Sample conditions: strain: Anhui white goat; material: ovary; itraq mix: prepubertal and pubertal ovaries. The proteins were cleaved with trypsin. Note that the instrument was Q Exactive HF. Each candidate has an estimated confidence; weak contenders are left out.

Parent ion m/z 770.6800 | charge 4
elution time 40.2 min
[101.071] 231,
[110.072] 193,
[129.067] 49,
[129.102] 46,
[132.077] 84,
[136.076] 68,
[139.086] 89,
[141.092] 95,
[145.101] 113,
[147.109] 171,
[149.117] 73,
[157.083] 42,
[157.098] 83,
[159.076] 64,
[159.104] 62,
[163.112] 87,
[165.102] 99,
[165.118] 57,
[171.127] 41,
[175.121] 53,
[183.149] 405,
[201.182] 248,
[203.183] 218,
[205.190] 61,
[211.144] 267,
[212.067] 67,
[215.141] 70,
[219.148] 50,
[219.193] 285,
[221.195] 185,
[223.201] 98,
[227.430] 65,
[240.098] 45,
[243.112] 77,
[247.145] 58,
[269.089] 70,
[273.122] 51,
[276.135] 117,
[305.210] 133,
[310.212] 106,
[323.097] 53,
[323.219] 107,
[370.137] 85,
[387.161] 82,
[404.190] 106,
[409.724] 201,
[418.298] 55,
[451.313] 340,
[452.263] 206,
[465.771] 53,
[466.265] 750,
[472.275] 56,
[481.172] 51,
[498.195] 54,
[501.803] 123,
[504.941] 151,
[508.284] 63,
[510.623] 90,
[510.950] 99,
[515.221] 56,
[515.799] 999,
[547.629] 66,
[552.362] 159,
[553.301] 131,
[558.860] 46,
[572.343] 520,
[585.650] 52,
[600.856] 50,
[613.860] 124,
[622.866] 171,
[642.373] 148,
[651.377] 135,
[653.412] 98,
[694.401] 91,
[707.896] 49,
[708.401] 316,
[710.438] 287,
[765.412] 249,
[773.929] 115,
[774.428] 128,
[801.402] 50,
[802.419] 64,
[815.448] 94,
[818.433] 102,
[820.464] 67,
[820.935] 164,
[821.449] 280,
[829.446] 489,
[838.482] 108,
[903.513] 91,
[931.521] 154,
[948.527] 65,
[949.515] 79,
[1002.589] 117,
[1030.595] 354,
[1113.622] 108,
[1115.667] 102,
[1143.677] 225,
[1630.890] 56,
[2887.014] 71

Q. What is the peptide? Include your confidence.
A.
  (+304.21)-RNENLVITGNNQPIVFQQGTTK(+304.21) (confidence 99%)

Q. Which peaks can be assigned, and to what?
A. [(101.071, "imm(Q)"), (159.076, "int. TG"), (183.149, "int. PI-CO"), (211.144, "int. PI"), (215.141, "int. IT"), (219.148, "int. VF-CO"), (247.145, "int. VF"), (276.135, "int. FQ"), (305.210, "tag ion"), (310.212, "int. PIV"), (387.161, "int. TGNN"), (404.190, "int. FQQ"), (409.724, "b4 2+"), (451.313, "y1"), (466.265, "b5 2+"), (515.799, "b6 2+"), (552.362, "y2"), (572.343, "b7 2+"), (613.860, "b8-H2O 2+"), (622.866, "b8 2+"), (642.373, "b9-H2O 2+"), (651.377, "b9 2+"), (653.412, "y3"), (708.401, "b10 2+"), (710.438, "y4"), (765.412, "b11 2+"), (801.402, "b4-NH3"), (818.433, "b4"), (820.935, "b12-NH3 2+"), (829.446, "b12 2+"), (838.482, "y5"), (931.521, "b5"), (948.527, "y6-H2O"), (949.515, "y6-NH3"), (1030.595, "b6"), (1113.622, "y7"), (1143.677, "b7")]

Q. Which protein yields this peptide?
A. Beta-sarcoglycan (SGCB, A0A452G4T8), residues 133 to 154 (not unique: other genes encoding it, 1).

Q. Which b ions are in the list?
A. b4, b5, b6, b7, b8, b9, b10, b11 and b12.

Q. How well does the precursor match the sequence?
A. Using the theoretical m/z of 770.6832, one obtains an error of -4.1 ppm.